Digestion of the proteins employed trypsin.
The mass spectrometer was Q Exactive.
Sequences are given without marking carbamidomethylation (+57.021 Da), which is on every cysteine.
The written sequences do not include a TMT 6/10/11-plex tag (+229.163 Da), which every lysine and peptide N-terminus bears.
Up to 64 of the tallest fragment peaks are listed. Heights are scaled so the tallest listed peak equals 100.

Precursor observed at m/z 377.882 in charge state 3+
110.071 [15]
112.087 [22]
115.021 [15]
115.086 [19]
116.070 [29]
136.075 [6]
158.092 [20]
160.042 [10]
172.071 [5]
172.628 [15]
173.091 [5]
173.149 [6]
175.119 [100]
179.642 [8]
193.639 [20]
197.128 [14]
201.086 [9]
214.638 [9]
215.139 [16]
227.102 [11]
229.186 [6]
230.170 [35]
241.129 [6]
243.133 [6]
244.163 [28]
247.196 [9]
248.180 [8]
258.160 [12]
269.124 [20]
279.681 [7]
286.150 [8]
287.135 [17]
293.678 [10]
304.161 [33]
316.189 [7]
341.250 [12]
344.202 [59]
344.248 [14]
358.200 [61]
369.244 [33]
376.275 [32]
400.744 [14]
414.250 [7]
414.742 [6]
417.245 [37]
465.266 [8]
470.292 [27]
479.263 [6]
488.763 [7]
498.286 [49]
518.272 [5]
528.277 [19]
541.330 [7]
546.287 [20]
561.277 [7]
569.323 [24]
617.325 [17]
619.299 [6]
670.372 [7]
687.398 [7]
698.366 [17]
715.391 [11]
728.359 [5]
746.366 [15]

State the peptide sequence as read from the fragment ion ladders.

The precursor at m/z 377.882 with charge 3+ has a neutral mass of 1130.624 Da.

From the C-terminus, the y series, with water plus one proton (19.018) as its origin:
y1 175.119: +156.101 = R
y2 304.161: +129.042 = E
y3 417.245: +113.084 = L/I
y4 546.287: +129.042 = E
y5 617.325: +71.038 = A
y6 746.366: +129.041 = maybe E
Final y -> MH+: 385.27 = R with the terminal +229.16

These steps get as far as R(129.041 Da)AELER, leaving the gaps open. Read L as L or I.

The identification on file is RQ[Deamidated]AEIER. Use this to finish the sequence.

The gap of 129.041 is Q[Deamidated], calculated 129.043.
Its calculated mass is 1130.625 Da, and the precursor gives 1130.624.

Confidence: firm
Fragment matches:
175.119 y1
304.161 y2
417.245 y3
546.287 y4
617.325 y5
746.366 y6
193.639 b1++
258.160 b2++
293.678 b3++
715.391 b4
358.200 b4++
414.742 b5++
479.263 b6++
158.092 y1-NH3
286.150 y2-H2O
287.135 y2-NH3
528.277 y4-H2O
728.359 y6-H2O
498.286 b2-NH3
569.323 b3-NH3
698.366 b4-NH3
687.398 a4
173.091 internal-Q[Deamidated]A-CO
201.086 internal-Q[Deamidated]A
215.139 internal-EI-CO
243.133 internal-EI
112.087 imm(R-NH3)
230.170 cleaved tag